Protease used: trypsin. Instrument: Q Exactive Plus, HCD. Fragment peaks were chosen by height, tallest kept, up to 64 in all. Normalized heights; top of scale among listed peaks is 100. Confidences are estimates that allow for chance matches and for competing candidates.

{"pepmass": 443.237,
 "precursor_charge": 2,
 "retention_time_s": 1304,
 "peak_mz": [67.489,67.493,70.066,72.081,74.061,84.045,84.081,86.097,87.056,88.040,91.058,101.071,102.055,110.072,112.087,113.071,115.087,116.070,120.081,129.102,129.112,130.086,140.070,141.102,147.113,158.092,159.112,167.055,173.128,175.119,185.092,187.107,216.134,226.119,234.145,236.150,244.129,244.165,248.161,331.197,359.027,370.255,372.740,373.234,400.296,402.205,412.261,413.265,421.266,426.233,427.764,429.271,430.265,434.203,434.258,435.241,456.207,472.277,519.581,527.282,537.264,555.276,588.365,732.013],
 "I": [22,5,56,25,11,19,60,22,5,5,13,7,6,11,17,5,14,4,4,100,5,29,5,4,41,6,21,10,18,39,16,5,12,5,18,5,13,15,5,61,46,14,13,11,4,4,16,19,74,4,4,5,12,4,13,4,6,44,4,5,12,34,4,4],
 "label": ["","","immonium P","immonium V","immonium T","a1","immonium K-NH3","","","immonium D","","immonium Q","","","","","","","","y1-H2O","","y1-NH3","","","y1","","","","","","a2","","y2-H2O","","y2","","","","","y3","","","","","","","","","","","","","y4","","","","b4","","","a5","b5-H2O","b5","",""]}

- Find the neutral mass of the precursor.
  Applying (m/z − 1.00728) × 2 yields 884.459 Da.

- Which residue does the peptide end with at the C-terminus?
  Lysine, symbol K.

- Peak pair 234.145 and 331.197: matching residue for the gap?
  It works out to 97.052, which fits proline (P) (residue mass 97.053).

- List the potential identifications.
  1) (-17.03)-QTDKVPSK: confident, 98%

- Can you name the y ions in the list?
  y1, y2, y3 and y4.